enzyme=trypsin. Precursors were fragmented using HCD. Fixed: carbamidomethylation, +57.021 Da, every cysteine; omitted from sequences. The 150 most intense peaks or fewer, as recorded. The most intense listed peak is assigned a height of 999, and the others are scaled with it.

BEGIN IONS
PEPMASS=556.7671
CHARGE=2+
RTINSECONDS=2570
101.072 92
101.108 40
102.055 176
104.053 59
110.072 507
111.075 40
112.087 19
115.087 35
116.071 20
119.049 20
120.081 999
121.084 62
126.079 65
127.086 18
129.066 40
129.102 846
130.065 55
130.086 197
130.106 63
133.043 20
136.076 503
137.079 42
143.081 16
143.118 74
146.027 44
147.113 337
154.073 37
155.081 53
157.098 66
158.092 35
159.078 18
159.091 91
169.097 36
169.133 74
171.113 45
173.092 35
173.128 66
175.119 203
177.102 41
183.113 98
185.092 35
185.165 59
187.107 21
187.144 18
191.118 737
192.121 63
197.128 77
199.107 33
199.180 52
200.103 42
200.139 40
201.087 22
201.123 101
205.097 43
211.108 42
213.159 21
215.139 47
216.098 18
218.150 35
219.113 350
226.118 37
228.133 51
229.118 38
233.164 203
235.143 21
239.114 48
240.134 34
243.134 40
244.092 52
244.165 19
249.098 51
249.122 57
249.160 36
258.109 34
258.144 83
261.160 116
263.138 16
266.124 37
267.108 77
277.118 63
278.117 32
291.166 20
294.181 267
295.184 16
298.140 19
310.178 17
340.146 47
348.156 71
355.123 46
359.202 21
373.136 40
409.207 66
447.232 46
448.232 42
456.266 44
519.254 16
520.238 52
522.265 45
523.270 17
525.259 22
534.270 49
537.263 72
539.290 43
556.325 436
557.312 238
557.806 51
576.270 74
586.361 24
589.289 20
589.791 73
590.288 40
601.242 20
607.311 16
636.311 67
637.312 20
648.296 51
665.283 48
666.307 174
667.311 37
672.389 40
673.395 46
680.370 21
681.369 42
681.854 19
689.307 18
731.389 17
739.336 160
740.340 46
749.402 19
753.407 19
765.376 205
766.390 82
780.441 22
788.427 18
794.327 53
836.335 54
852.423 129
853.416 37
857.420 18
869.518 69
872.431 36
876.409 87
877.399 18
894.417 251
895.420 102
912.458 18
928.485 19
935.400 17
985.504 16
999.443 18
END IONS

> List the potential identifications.
1) AFEVEQDFK: 99%

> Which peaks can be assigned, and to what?
147.11 (y1); 294.18 (y2); 409.21 (y3); 537.26 (y4); 666.31 (y5); 765.38 (y6); 894.42 (y7); 219.11 (b2); 348.16 (b3); 576.27 (b5); 129.10 (y1-H2O); 130.09 (y1-NH3); 519.25 (y4-H2O); 520.24 (y4-NH3); 648.30 (y5-H2O); 876.41 (y7-H2O); 877.40 (y7-NH3); 191.12 (a2); 355.12 (internal-EQD-H2O); 373.14 (internal-EQD); 101.07 (Imm-Q); 101.11 (Imm-K); 102.06 (Imm-E); 120.08 (Imm-F); 121.08 (Imm-F 13C); 130.11 (y1-H2O 13C); 192.12 (a2 13C); 295.18 (y2 13C); 667.31 (y5 13C); 895.42 (y7 13C)